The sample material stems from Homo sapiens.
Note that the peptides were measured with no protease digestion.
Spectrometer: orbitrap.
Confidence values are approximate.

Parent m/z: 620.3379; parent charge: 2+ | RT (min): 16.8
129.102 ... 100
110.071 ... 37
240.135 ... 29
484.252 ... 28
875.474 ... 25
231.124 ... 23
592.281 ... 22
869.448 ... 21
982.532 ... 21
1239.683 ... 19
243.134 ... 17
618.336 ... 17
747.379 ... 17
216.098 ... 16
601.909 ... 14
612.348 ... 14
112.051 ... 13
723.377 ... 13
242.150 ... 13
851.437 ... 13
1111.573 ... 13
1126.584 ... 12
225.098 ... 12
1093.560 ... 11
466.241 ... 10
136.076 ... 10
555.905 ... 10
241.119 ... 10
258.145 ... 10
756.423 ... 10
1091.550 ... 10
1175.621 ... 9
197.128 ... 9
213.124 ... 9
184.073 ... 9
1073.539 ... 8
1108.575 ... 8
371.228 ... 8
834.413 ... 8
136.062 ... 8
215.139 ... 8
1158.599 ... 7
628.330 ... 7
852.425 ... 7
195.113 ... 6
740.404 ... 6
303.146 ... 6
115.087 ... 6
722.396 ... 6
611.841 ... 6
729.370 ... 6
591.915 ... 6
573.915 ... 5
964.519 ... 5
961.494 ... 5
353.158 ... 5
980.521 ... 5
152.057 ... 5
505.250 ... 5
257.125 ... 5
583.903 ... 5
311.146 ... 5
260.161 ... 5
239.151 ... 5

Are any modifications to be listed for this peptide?
No, there is none to report.

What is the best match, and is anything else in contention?
KELEQKHSQL, 99%

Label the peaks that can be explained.
110.07: imm H, 216.10: int. SQ, 225.10: int. HS, 240.14: b2-H2O, 241.12: b2-NH3, 242.15: y2-H2O, 243.13: y2-NH3, 258.15: b2, 260.16: y2, 353.16: int. HSQ, 371.23: b3, 466.24: y4-H2O, 484.25: y4, 612.35: y5, 628.33: b5, 722.40: y6-H2O, 723.38: y6-NH3, 740.40: y6, 756.42: b6, 851.44: y7-H2O, 852.43: y7-NH3, 869.45: y7, 875.47: b7-H2O, 964.52: y8-H2O, 980.52: b8, 982.53: y8, 1091.55: b9-NH3, 1093.56: y9-H2O, 1108.58: b9, 1111.57: y9

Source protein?
Myosin-11 (MYH11, P35749), residues 876 to 885.